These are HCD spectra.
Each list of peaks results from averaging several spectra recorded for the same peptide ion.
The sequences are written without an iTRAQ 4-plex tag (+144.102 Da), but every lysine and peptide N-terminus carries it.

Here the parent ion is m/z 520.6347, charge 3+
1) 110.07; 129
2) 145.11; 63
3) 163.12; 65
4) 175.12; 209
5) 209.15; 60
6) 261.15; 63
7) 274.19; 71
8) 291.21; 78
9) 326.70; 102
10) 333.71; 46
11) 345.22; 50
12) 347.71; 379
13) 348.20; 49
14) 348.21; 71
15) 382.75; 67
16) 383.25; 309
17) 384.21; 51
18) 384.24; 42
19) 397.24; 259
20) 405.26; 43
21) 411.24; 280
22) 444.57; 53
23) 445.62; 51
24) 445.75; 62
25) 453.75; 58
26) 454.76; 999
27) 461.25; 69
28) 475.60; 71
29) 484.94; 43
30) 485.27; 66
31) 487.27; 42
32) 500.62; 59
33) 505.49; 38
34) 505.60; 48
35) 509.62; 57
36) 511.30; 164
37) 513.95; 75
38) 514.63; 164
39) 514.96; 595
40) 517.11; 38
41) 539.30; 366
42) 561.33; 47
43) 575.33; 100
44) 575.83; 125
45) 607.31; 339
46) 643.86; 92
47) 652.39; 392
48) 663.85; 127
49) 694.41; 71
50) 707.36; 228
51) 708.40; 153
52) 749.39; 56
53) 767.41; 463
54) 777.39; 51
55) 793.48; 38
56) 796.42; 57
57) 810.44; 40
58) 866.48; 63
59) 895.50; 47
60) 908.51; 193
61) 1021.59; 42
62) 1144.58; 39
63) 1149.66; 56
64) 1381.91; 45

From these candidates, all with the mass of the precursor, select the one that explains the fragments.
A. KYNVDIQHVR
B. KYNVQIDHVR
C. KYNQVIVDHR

A, sequence KYNVDIQHVR. Totals of matched b and y ions: 20 for A, 14 for B and 5 for C.

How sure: very strong, 99%
What each peak is:
| m/z | ion |
|---|---|
| 110.07 | immonium H |
| 145.11 | intact tag |
| 175.12 | y1 |
| 209.15 | b1++ |
| 274.19 | y2 |
| 326.70 | y5++ |
| 347.71 | b3++ |
| 348.21 | b3++ iso1 |
| 384.21 | y6++ |
| 397.24 | b4++ |
| 411.24 | y3 |
| 445.75 | b5-H2O++ |
| 454.76 | b5++ |
| 511.30 | b6++ |
| 514.63 | precursor-H2O+++ |
| 514.96 | precursor-NH3+++ |
| 539.30 | y4 |
| 575.33 | b7++ |
| 575.83 | b7++ iso1 |
| 643.86 | b8++ |
| 652.39 | y5 |
| 694.41 | b3 |
| 767.41 | y6 |
| 793.48 | b4 |
| 866.48 | y7 |
| 908.51 | b5 |
| 1021.59 | b6 |